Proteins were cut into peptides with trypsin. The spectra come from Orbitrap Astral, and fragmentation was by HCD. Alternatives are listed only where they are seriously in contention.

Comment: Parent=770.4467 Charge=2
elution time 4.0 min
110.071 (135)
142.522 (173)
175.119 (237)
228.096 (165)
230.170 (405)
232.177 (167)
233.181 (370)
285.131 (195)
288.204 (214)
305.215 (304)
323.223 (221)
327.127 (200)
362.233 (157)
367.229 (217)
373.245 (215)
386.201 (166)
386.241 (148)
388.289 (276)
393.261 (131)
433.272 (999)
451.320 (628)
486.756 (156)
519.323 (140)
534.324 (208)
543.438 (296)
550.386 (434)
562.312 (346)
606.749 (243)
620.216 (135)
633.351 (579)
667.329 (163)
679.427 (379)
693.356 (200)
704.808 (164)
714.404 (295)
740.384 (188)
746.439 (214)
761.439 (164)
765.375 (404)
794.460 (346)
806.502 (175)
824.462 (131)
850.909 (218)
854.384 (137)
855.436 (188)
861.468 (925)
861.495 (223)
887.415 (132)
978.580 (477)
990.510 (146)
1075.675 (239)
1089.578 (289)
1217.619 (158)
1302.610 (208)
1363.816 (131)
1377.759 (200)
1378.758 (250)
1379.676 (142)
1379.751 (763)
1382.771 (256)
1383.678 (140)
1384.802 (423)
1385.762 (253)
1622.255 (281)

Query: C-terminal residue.
Lysine (K).

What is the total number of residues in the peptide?
Length: 8 residues.

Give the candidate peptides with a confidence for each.
[TMTpro]-QEAIDEVK[TMTpro]
Confidence in the match: 0.99

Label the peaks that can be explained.
451.320 -> y1, 550.386 -> y2, 679.427 -> y3, 794.460 -> y4, 978.580 -> y6, 433.272 -> b1, 562.312 -> b2, 633.351 -> b3, 746.439 -> b4, 861.468 -> b5, 990.510 -> b6, 1089.578 -> b7, 534.324 -> a2, 761.439 -> parent-H2O^2, 305.215 -> intact tag

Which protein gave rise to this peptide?
Rab GTPase-binding effector protein 1 (RABEP1, Q15276), residues 100 to 107.